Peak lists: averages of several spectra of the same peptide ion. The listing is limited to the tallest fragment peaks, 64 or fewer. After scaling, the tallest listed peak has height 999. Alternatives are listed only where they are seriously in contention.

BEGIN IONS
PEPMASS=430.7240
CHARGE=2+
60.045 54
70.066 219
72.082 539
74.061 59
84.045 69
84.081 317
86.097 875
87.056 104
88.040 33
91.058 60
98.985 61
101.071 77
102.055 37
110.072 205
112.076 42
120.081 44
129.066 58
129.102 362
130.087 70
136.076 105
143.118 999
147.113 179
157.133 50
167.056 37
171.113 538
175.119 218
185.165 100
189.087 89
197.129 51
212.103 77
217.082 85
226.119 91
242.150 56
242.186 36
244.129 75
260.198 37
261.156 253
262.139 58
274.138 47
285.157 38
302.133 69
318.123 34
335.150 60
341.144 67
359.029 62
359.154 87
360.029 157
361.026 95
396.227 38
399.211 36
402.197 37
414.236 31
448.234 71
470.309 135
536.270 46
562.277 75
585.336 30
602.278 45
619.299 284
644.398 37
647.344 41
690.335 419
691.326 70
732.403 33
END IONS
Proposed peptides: {"GLAGNLC[+57.0215]R": "99%"}
Bond coverage: 6 of 7; Organism: Escherichia coli; Order taken from the database: G1-L2
Peaks accounted for:
175.12 y1
335.15 y2
448.23 y3
562.28 y4
619.30 y5
690.34 y6
171.11 b2
242.15 b3
318.12 y2-NH3
143.12 a2
101.07 internal AG-CO
129.07 internal AG
285.16 internal GNL
86.10 immonium L/I
87.06 immonium N

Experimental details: The analysed material came from Escherichia coli. These are HCD spectra.